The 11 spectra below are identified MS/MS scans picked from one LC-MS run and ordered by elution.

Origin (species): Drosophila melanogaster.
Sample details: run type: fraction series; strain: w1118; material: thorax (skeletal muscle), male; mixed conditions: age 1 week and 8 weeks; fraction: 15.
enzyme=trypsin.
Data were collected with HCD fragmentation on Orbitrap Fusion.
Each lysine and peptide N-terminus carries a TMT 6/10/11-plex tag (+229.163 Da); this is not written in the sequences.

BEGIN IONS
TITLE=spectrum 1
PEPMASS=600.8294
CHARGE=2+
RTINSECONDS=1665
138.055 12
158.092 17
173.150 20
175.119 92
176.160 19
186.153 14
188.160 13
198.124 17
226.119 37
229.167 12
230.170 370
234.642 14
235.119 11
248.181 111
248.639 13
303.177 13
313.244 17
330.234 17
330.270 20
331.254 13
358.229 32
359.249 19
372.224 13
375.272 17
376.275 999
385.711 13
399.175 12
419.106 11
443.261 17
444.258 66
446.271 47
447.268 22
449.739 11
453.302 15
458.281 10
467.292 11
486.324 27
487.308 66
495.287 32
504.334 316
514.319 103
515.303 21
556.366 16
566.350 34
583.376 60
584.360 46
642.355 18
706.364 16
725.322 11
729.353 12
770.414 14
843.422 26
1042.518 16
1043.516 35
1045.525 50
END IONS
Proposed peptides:
1. QHFQQQR (probable, 90%)
Mods: only the fixed ones
Elemental formula: C49[13C]4H82N17[15N]O14
Cleavages seen: 6 of 6
Taxon: Drosophila melanogaster
Peak annotations: y1-NH3 at 158.092 | y1 at 175.119 | whole tag at 230.170 | y2 at 303.177 | a1 at 330.234 | b1 at 358.229 | b4^2 at 385.711 | b5^2 at 449.739 | a2 at 467.292 | b2 at 495.287 | b3 at 642.355 | y5 at 706.364 | b4 at 770.414 | y6 at 843.422

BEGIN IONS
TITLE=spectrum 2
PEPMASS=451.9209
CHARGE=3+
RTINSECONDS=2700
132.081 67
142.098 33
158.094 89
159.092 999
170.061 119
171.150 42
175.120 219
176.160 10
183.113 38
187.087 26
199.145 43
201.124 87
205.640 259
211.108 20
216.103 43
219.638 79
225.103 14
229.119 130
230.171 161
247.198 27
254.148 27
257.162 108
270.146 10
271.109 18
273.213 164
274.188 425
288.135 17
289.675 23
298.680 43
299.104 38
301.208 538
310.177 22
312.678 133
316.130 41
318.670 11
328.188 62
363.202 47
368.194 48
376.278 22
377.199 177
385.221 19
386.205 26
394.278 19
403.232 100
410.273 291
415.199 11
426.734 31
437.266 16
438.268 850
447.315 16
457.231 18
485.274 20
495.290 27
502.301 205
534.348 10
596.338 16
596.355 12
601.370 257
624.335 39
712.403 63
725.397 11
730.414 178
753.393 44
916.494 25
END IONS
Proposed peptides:
1. AHWEVVEVR (confident, 99%)
Mods: only the fixed ones
Elemental formula: C59[13C]4H97N16[15N]O16
Cleavages seen: 8 of 8
Peak annotations: y1-NH3 at 158.094 | W immonium at 159.092 | internal-VV-CO at 171.150 | y1 at 175.120 | internal-VV at 199.145 | internal-EV-CO at 201.124 | internal-EV-H2O at 211.108 | b2^2 at 219.638 | internal-EV at 229.119 | whole tag at 230.171 | y2-NH3 at 257.162 | a1 at 273.213 | y2 at 274.188 | internal-WE-CO at 288.135 | b1 at 301.208 | internal-EVV-H2O at 310.177 | b3^2 at 312.678 | internal-WE at 316.130 | internal-EVV at 328.188 | b4-H2O^2 at 368.194 | b4^2 at 377.199 | y3-H2O at 385.221 | y3-NH3 at 386.205 | y3 at 403.232 | a2 at 410.273 | internal-WEV at 415.199 | b5^2 at 426.734 | b2 at 438.268 | internal-EVVE at 457.231 | y4-NH3 at 485.274 | y4 at 502.301 | a3 at 596.355 | y5 at 601.370 | y6-H2O at 712.403 | a4 at 725.397 | y6 at 730.414 | b4 at 753.393 | y7 at 916.494

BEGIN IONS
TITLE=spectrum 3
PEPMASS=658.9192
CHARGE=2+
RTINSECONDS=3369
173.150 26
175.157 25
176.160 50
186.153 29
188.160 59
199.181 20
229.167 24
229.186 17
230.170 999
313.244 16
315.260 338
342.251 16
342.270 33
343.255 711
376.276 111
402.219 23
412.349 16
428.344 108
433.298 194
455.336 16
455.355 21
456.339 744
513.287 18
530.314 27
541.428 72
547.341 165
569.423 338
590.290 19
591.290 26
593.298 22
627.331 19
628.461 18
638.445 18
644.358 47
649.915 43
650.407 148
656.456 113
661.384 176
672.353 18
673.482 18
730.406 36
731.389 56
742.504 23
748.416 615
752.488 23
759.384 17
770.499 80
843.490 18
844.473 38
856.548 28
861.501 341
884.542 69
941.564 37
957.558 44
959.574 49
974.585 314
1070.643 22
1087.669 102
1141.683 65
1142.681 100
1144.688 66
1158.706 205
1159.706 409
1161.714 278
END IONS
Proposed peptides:
1. LLISNNGK (confident, 99%)
Mods: only the fixed ones
Elemental formula: C53[13C]8H107N13[15N]2O16
Cleavages seen: 7 of 7
Taxon: Drosophila melanogaster
Peak annotations: whole tag at 230.170 | a1 at 315.260 | b1 at 343.255 | y1 at 376.276 | a2 at 428.344 | y2 at 433.298 | b2 at 456.339 | y3-NH3 at 530.314 | a3 at 541.428 | y3 at 547.341 | b3 at 569.423 | a4 at 628.461 | b4-H2O at 638.445 | y4-NH3 at 644.358 | parent-H2O^2 at 649.915 | parent-NH3^2 at 650.407 | b4 at 656.456 | y4 at 661.384 | y5-H2O at 730.406 | y5-NH3 at 731.389 | a5 at 742.504 | y5 at 748.416 | b5-H2O at 752.488 | b5 at 770.499 | y6-H2O at 843.490 | y6-NH3 at 844.473 | a6 at 856.548 | y6 at 861.501 | b6 at 884.542 | b7 at 941.564 | y7-NH3 at 957.558 | y7 at 974.585

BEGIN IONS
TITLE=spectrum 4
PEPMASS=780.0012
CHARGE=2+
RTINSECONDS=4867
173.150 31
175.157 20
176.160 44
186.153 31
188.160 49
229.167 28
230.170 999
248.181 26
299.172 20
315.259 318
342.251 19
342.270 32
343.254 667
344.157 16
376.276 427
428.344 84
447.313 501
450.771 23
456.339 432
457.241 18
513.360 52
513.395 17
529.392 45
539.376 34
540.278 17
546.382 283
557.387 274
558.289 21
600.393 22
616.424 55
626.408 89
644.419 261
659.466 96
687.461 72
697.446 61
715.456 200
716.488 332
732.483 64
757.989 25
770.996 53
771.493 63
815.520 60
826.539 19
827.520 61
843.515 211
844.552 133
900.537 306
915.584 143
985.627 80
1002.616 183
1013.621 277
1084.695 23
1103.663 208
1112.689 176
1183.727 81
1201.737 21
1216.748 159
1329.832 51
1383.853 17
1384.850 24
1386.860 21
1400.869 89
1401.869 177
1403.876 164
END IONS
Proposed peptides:
1. LLTSAQGLVAK (confident, 99%)
Mods: only the fixed ones
Elemental formula: C65[13C]8H129N15[15N]2O19
Cleavages seen: 10 of 10
Taxon: Drosophila melanogaster
Peak annotations: whole tag at 230.170 | internal-QGL at 299.172 | a1 at 315.259 | b1 at 343.254 | internal-SAQG at 344.157 | y1 at 376.276 | a2 at 428.344 | y2 at 447.313 | b2 at 456.339 | a3 at 529.392 | b3-H2O at 539.376 | y3 at 546.382 | b3 at 557.387 | a4 at 616.424 | b4-H2O at 626.408 | b4 at 644.419 | y4 at 659.466 | a5 at 687.461 | b5-H2O at 697.446 | b5 at 715.456 | y5 at 716.488 | parent-H2O^2 at 770.996 | parent-NH3^2 at 771.493 | a6 at 815.520 | y6-NH3 at 827.520 | b6 at 843.515 | y6 at 844.552 | b7 at 900.537 | y7 at 915.584 | a8 at 985.627 | y8 at 1002.616 | b8 at 1013.621 | a9 at 1084.695 | y9 at 1103.663 | b9 at 1112.689 | b10 at 1183.727 | y10 at 1216.748

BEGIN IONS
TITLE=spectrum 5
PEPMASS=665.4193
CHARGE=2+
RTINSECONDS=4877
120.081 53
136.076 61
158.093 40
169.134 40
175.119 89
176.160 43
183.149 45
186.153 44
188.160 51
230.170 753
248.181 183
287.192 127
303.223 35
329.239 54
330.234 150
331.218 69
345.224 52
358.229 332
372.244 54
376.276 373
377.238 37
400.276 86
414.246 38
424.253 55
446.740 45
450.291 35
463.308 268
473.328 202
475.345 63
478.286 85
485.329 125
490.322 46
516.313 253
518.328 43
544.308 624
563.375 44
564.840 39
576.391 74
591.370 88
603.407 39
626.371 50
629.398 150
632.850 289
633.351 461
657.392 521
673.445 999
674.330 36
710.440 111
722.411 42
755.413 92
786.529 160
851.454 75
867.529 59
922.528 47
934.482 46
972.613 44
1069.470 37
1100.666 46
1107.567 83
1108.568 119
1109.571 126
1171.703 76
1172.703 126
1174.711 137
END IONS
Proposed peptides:
1. GAWLPISK (confident, 99%)
Mods: only the fixed ones
Elemental formula: C58[13C]8H106N12[15N]2O14
Cleavages seen: 7 of 7
Taxon: Drosophila melanogaster
Peak annotations: whole tag at 230.170 | b1 at 287.192 | a2 at 330.234 | b2 at 358.229 | y1 at 376.276 | y2 at 463.308 | a3 at 516.313 | b3 at 544.308 | y3 at 576.391 | a4 at 629.398 | b4 at 657.392 | y4 at 673.445 | y5 at 786.529 | b6 at 867.529 | y6 at 972.613

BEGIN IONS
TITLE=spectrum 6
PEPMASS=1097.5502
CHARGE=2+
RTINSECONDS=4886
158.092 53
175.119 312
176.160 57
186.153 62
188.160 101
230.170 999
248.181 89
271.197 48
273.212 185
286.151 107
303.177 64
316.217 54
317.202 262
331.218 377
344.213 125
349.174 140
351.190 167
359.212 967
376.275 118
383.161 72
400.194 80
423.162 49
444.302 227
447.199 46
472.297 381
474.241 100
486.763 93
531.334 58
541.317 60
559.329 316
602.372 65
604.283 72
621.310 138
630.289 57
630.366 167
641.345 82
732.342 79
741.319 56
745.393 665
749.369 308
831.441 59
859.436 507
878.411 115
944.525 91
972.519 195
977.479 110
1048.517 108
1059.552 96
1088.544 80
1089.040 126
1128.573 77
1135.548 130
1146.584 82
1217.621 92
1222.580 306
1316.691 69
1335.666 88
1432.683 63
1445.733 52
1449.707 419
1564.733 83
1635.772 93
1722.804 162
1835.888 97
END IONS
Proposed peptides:
1. EISADNISSAVEQFGNQR (confident, 99%)
Mods: only the fixed ones
Elemental formula: C89[13C]4H149N26[15N]O34
Cleavages seen: 16 of 17
Taxon: Drosophila melanogaster
Peak annotations: y1-NH3 at 158.092 | y1 at 175.119 | whole tag at 230.170 | y2-NH3 at 286.151 | y2 at 303.177 | a1 at 331.218 | b1 at 359.212 | y3-NH3 at 400.194 | a2 at 444.302 | internal-QFGN at 447.199 | b2 at 472.297 | y4 at 474.241 | a3 at 531.334 | b3-H2O at 541.317 | b3 at 559.329 | a4 at 602.372 | y5-NH3 at 604.283 | y5 at 621.310 | b4 at 630.366 | y6-NH3 at 732.342 | b5 at 745.393 | y6 at 749.369 | a6 at 831.441 | b6 at 859.436 | y7 at 878.411 | a7 at 944.525 | b7 at 972.519 | y8 at 977.479 | y9 at 1048.517 | b8 at 1059.552 | parent-H2O^2 at 1088.544 | parent-NH3^2 at 1089.040 | b9-H2O at 1128.573 | y10 at 1135.548 | b9 at 1146.584 | b10 at 1217.621 | y11 at 1222.580 | b11 at 1316.691 | y12 at 1335.666 | y13-NH3 at 1432.683 | b12 at 1445.733 | y13 at 1449.707 | y14 at 1564.733 | y15 at 1635.772 | y16 at 1722.804 | y17 at 1835.888

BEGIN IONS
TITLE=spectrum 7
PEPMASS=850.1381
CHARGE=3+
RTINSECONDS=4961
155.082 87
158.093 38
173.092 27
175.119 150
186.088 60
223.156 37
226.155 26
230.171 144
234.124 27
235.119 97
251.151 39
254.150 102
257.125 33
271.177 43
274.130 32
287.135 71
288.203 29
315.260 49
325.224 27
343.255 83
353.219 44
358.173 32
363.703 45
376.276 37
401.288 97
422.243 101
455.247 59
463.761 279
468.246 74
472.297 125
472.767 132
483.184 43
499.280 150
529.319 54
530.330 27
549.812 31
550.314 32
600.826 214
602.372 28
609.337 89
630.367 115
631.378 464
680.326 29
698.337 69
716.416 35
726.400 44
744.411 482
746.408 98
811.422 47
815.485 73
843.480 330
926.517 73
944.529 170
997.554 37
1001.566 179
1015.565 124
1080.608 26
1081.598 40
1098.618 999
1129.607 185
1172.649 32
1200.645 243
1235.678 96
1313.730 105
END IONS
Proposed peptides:
1. LEGTNVTANALHPGVVDTEIIR (probable, 95%)
Mods: only the fixed ones
Elemental formula: C108[13C]4H187N30[15N]O36
Cleavages seen: 19 of 21
Taxon: Drosophila melanogaster
Peak annotations: internal-PG at 155.082 | y1-NH3 at 158.093 | internal-TA at 173.092 | y1 at 175.119 | internal-AN at 186.088 | internal-LH-CO at 223.156 | whole tag at 230.171 | internal-HP at 235.119 | internal-LH at 251.151 | internal-PGV at 254.150 | internal-ANA at 257.125 | y2-NH3 at 271.177 | internal-TAN at 287.135 | y2 at 288.203 | a1 at 315.260 | b1 at 343.255 | internal-PGVV at 353.219 | internal-TANA at 358.173 | y3 at 401.288 | internal-PGVVD at 468.246 | b2 at 472.297 | b3 at 529.319 | y4 at 530.330 | y10^2 at 549.812 | y10^2 iso1 at 550.314 | a4 at 602.372 | y11-H2O^2 at 609.337 | b4 at 630.367 | y5 at 631.378 | a5 at 716.416 | b5-H2O at 726.400 | b5 at 744.411 | y6 at 746.408 | a6 at 815.485 | b6 at 843.480 | b7-H2O at 926.517 | b7 at 944.529 | b8-H2O at 997.554 | y9 at 1001.566 | b8 at 1015.565 | y10-H2O at 1080.608 | y10-NH3 at 1081.598 | y10 at 1098.618 | b9 at 1129.607 | a10 at 1172.649 | b10 at 1200.645 | y11 at 1235.678 | b11 at 1313.730

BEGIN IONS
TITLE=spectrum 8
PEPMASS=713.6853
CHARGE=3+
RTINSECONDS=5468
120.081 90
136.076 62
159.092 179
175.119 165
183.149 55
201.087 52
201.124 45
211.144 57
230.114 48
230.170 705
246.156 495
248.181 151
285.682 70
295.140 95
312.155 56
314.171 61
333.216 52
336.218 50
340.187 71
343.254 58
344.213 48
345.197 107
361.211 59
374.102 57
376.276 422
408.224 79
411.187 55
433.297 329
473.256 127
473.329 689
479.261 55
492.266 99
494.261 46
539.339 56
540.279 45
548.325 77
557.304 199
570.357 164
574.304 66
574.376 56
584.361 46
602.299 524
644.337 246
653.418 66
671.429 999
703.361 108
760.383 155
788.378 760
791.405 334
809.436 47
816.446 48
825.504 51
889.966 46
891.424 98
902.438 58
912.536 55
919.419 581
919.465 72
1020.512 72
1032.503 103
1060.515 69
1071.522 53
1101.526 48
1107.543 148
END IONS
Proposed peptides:
1. NEEWMISTQFSPVDAR (confident, 99%)
Mods: only the fixed ones
Elemental formula: C91[13C]4H144N23[15N]O30S
Cleavages seen: 13 of 15
Peak annotations: F immonium at 120.081 | W immonium at 159.092 | y1 at 175.119 | internal-IS at 201.124 | internal-TQ at 230.114 | whole tag at 230.170 | y2 at 246.156 | internal-PVD at 312.155 | b1 at 344.213 | b2 at 473.256 | y5-NH3 at 540.279 | y5 at 557.304 | a3 at 574.304 | b3 at 602.299 | y6 at 644.337 | a4 at 760.383 | b4 at 788.378 | y7 at 791.405 | a5 at 891.424 | y8-NH3 at 902.438 | b5 at 919.419 | y8 at 919.465 | y9 at 1020.512 | b6 at 1032.503 | b7-H2O at 1101.526 | y10 at 1107.543

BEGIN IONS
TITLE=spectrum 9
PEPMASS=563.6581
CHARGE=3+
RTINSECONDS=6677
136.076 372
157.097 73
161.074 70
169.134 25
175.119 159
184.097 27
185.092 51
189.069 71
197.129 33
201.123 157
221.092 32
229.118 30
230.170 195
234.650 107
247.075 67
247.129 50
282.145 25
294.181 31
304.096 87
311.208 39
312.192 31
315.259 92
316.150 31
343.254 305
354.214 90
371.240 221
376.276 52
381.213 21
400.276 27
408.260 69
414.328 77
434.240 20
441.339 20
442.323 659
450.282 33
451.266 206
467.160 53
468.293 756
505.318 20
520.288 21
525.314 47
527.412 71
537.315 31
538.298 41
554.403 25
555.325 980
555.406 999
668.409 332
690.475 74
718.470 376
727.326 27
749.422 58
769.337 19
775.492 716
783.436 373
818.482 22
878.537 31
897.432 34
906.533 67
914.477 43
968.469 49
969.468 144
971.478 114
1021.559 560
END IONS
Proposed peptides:
1. LVLYGMDISPPVR (confident, 99%)
Mods: only the fixed ones
Elemental formula: C75[13C]4H130N17[15N]O20S
Cleavages seen: 11 of 12
Taxon: Drosophila melanogaster
Peak annotations: Y immonium at 136.076 | internal-SP-CO at 157.097 | internal-GM-CO at 161.074 | internal-PV-CO at 169.134 | y1 at 175.119 | internal-SP at 185.092 | internal-GM at 189.069 | internal-PV at 197.129 | internal-IS at 201.123 | internal-YG at 221.092 | internal-DI at 229.118 | whole tag at 230.170 | y4^2 at 234.650 | internal-MD at 247.075 | internal-SPP at 282.145 | internal-PPV at 294.181 | internal-GMD at 304.096 | a1 at 315.259 | internal-DIS at 316.150 | b1 at 343.254 | y3-NH3 at 354.214 | y3 at 371.240 | internal-SPPV at 381.213 | a2 at 414.328 | b2 at 442.323 | y4-H2O at 450.282 | y4-NH3 at 451.266 | internal-YGMD at 467.160 | y4 at 468.293 | a3 at 527.412 | y5-H2O at 537.315 | y5-NH3 at 538.298 | y5 at 555.325 | b3 at 555.406 | y6 at 668.409 | a4 at 690.475 | b4 at 718.470 | b5 at 775.492 | y7 at 783.436 | a6 at 878.537 | b6 at 906.533 | y8 at 914.477 | b7 at 1021.559

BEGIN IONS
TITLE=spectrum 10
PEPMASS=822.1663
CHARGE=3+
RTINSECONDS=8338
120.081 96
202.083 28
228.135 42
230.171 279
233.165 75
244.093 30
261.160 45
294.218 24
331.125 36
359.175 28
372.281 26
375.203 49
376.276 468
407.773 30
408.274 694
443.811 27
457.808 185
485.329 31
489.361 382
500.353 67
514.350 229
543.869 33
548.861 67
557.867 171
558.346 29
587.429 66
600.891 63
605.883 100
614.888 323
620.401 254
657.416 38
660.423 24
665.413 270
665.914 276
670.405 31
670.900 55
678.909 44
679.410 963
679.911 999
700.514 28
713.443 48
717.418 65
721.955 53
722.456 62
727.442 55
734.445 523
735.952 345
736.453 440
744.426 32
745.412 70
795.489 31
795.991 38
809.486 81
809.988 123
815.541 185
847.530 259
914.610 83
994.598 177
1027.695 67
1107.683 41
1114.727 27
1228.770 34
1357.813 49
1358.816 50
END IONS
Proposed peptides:
1. KLDVLSNELFINMLK (confident, 99%)
Mods: only the fixed ones
Elemental formula: C105[13C]12H197N22[15N]3O29S
Cleavages seen: 14 of 14
Taxon: Drosophila melanogaster
Peak annotations: F immonium at 120.081 | internal-SN at 202.083 | internal-IN at 228.135 | whole tag at 230.171 | internal-LF-CO at 233.165 | internal-NE at 244.093 | internal-LF at 261.160 | b1^2 at 294.218 | internal-SNE at 331.125 | internal-INM at 359.175 | internal-FIN at 375.203 | y1 at 376.276 | b3^2 at 408.274 | b4^2 at 457.808 | y2 at 489.361 | b5^2 at 514.350 | b6-H2O^2 at 548.861 | b6^2 at 557.867 | b1 at 587.429 | b7-H2O^2 at 605.883 | b7^2 at 614.888 | y3 at 620.401 | b8-H2O^2 at 670.405 | b8-NH3^2 at 670.900 | b8^2 at 679.410 | b8^2 iso1 at 679.911 | b2 at 700.514 | y4-NH3 at 717.418 | b9-NH3^2 at 727.442 | y4 at 734.445 | b9^2 at 735.952 | b9^2 iso1 at 736.453 | b10^2 at 809.486 | b10^2 iso1 at 809.988 | b3 at 815.541 | y5 at 847.530 | b4 at 914.610 | y6 at 994.598 | b5 at 1027.695 | y7 at 1107.683 | b6 at 1114.727 | b7 at 1228.770 | b8 at 1357.813 | b8 iso1 at 1358.816

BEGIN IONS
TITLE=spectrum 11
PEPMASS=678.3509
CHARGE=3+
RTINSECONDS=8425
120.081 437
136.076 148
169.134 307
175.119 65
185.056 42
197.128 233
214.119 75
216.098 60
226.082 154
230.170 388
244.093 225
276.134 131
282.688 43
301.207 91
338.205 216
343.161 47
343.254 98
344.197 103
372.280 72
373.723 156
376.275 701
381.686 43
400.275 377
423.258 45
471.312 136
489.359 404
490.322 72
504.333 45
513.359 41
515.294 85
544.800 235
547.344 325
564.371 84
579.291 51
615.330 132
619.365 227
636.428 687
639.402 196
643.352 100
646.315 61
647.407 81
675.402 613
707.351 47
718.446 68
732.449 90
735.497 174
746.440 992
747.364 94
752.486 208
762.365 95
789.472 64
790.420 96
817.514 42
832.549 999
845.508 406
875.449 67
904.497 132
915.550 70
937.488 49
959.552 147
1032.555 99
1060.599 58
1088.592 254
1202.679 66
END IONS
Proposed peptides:
1. LFELGDQFFQSLGM(ox)R (probable, 90%)
Mods: oxidation on M14
Elemental formula: C90[13C]4H142N21[15N]O26S
Cleavages seen: 10 of 14
Taxon: Drosophila melanogaster
Peak annotations: F immonium at 120.081 | y1 at 175.119 | whole tag at 230.170 | b1 at 343.254 | b2 at 490.322 | y5-CH4SO at 515.294 | y5 at 579.291 | b3 at 619.365 | y6-CH4SO at 643.352 | y6 at 707.351 | b4 at 732.449 | b5 at 789.472 | y7-CH4SO at 790.420 | b6 at 904.497 | y8-CH4SO at 937.488 | b7 at 1032.555